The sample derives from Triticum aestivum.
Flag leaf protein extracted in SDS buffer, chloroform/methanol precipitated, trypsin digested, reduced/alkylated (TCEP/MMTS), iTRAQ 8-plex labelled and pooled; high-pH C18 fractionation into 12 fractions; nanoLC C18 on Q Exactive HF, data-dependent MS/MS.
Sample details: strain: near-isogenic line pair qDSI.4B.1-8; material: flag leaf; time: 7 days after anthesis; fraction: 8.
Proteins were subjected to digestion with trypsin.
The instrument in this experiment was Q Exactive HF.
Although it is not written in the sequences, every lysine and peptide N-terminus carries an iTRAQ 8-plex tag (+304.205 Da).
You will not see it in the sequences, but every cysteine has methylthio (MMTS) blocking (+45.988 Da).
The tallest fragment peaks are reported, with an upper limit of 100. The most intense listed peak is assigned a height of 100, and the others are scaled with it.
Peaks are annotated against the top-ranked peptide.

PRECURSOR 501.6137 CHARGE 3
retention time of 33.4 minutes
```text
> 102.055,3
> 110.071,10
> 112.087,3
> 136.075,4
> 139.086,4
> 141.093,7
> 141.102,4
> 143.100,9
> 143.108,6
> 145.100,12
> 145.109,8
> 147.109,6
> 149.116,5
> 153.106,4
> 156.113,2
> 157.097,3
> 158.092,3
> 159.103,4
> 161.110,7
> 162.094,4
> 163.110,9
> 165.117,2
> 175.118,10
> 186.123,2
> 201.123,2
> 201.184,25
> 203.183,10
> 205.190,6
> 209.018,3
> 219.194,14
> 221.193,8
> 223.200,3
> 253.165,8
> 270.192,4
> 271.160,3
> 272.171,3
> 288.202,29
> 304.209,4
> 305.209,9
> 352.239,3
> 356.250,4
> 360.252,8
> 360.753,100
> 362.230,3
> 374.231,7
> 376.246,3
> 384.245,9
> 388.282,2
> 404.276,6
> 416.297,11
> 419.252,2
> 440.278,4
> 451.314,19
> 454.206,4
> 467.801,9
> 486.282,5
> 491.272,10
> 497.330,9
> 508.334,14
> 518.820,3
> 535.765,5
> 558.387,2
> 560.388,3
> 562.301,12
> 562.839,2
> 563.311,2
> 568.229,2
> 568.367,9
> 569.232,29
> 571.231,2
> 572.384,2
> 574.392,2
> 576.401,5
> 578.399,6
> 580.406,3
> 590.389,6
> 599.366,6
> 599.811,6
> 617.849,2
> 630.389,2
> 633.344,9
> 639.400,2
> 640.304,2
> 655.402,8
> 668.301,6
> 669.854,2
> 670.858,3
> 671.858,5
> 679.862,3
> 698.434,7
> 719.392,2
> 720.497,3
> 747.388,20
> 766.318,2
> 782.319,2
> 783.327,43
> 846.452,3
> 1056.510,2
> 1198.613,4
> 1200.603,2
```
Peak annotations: y3++ = 360.753, b4+ = 783.327, b2+ = 569.232, y1+ = 451.314, intact tag = 305.209, y5++ = 467.801, y2-NH3+ = 590.389, b3+ = 668.301, b1+ = 454.206, y2++ = 304.209, y3-NH3++ = 352.239, y3+ = 720.497, imm R-NH3 = 112.087, a3+ = 640.304
Peptide matches:
#1 CDVDIRK, very strong
PTMs: only the fixed ones; Matched intensity: 33%; Bonds covered: 6 of 6; Neutral mass: 1501.819 Da